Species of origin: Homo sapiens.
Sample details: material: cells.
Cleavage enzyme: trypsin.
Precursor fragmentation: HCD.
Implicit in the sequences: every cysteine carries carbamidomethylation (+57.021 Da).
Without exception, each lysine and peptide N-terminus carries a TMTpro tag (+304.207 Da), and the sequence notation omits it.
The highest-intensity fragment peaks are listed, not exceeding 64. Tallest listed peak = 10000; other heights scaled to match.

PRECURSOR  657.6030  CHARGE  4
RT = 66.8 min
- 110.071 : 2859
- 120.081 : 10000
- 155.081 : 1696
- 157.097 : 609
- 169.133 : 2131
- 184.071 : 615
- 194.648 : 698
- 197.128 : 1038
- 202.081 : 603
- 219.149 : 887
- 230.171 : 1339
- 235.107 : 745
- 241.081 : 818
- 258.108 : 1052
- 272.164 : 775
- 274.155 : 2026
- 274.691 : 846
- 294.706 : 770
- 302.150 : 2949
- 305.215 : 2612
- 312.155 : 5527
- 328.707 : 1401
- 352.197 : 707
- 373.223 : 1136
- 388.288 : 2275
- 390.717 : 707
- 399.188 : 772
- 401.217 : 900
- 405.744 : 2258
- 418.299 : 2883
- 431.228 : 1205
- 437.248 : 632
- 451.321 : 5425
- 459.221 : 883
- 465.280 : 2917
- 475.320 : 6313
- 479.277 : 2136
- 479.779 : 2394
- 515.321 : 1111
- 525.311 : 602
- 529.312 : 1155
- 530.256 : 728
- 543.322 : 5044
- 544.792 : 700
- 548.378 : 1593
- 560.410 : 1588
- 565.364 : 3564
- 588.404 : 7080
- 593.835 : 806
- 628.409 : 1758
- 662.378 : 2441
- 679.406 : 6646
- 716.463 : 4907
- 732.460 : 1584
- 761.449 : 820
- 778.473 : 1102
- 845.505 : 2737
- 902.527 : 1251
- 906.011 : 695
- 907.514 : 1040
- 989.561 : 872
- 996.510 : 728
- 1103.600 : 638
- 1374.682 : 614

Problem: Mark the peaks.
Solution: F immonium (120.081), int(PV-CO) (169.133), int(SN-H2O) (184.071), int(PV) (197.128), int(SN) (202.081), int(QE) (258.108), whole tag (305.215), int(PVD) (312.155), int(SPVD) (399.188), b1 (418.299), y1 (451.321), int(PVDF) (459.221), b2 (475.320), a3 (560.410), y2 (565.364), b3 (588.404), y3-NH3 (662.378), y3 (679.406), b4 (716.463), y4-NH3 (761.449), y4 (778.473), b5 (845.505), b6 (902.527), b7 (989.561), b8 (1103.600), b11-NH3 (1374.682)

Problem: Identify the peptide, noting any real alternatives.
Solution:
* LGLQEGSNNSSPVDFVNNK | secure, 99%

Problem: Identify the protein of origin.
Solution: Sperm-associated antigen 5 (SPAG5, Q96R06), residues 56 to 74.